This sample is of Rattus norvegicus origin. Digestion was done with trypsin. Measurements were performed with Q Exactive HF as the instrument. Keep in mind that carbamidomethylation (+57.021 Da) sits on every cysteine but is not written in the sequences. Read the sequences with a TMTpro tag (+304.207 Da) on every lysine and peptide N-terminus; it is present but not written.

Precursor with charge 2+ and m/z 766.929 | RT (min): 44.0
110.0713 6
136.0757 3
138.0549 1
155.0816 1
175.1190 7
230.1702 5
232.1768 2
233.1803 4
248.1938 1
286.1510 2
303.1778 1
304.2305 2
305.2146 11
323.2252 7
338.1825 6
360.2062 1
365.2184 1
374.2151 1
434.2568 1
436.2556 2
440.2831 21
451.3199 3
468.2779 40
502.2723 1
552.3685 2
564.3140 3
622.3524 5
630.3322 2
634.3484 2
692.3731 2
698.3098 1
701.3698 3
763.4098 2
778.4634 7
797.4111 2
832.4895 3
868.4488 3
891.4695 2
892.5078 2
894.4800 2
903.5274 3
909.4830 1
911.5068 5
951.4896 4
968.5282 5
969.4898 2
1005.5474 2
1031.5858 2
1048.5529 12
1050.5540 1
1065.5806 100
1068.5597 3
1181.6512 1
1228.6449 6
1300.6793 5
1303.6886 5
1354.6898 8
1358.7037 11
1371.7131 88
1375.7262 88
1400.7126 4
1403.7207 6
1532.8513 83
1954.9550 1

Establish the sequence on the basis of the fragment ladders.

The precursor has m/z 766.929 and charge 2+, which gives a neutral mass of 1531.843 Da.

Beginning at water plus a proton (19.018), read the y ions from the C-terminus:
y1 175.1190: +156.1012 = R
y2 303.1778: +128.0588 = Q
y3 374.2151: +71.0373 = A
y4 502.2723: +128.0572 = Q
y5 630.3322: +128.0599 = Q
y6 701.3698: +71.0376 = A
y8 911.5068: +210.1370 = a gap, perhaps L/I + P
y9 968.5282: +57.0214 = G
y10 1065.5806: +97.0524 = P
Gap between the last y ion and the whole peptide (MH+): 467.27 = Y with the terminal +304.21

With a proton (1.007) as the starting point, the b ladder from the N-terminus reads:
b1 468.2779: +467.2706 = Y with the terminal +304.21
b3 622.3524: +154.0745 = a gap, perhaps G + P
b5 832.4895: +210.1371 = a gap, perhaps L/I + P
b6 903.5274: +71.0379 = A
b7 1031.5858: +128.0584 = Q

Combined: YPG[gap 210.1371]AQQAQR. These steps give only the mass of each gap.

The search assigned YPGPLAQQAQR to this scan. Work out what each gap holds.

210.1371 = PL (calculated 210.137)
Whole peptide: calculated 1531.843 Da, measured 1531.843.

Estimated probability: 99%
Explained peaks: y10 = 1065.5806, parent = 1532.8513, b1 = 468.2779, a1 = 440.2831, y10-NH3 = 1048.5529, intact tag = 305.2146, y1 = 175.1190, y8 = 911.5068, y9 = 968.5282, b3 = 622.3524, b5 = 832.4895, b6 = 903.5274, y6 = 701.3698, imm Y = 136.0757, int(PGPLAQ) = 564.3140, int(PGPLA) = 436.2556, y5 = 630.3322, b7 = 1031.5858, y8-NH3 = 894.4800, y2-NH3 = 286.1510, y4 = 502.2723, y3 = 374.2151, int(PGPL) = 365.2184, y2 = 303.1778